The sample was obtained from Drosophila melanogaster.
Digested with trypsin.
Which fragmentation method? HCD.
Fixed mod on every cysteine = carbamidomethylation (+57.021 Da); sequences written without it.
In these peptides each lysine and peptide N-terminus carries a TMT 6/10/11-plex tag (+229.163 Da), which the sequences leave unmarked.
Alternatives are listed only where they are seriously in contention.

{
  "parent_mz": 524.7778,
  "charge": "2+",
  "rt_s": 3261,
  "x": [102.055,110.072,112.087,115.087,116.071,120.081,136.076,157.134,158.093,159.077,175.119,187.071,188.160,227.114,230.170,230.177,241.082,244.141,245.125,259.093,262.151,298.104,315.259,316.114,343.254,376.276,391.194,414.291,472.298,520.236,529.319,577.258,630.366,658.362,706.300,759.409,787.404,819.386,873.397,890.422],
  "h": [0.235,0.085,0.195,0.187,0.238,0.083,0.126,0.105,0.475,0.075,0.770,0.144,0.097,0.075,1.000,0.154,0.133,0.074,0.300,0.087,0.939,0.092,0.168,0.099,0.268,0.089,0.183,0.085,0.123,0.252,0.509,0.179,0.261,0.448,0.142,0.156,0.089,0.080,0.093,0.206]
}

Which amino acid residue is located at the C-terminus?
Arginine, written R.

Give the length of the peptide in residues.
A total of 7 residues.

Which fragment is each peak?
175.119 y1 +R
262.151 y2 +S
391.194 y3 +E
520.236 y4 +E
706.300 y6 +AD
343.254 b1 +L
414.291 b2 +A
529.319 b3 +D
658.362 b4 +E
787.404 b5 +E
158.093 y1-NH3
244.141 y2-H2O
245.125 y2-NH3
315.259 a1
630.366 a4
759.409 a5
159.077 int. AD-CO
187.071 int. AD
241.082 int. EE-H2O
259.093 int. EE
298.104 int. ADE-H2O
316.114 int. ADE
102.055 Imm-E
112.087 Imm-R-NH3
230.170 cleaved tag

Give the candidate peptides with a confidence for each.
LADEESR, firm, 99%

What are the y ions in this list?
y1, y2, y3, y4 and y6.

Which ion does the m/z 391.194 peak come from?
That's y3 at m/z 391.194, in other words the last 3 residues (ESR), charge 1+.

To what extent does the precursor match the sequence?
theoretical_mz=524.7772; error=+1.1 ppm.

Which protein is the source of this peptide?
Myosin heavy chain, muscle (Mhc, P05661), residues 1317 to 1323 (other genes whose proteins hold it: 1).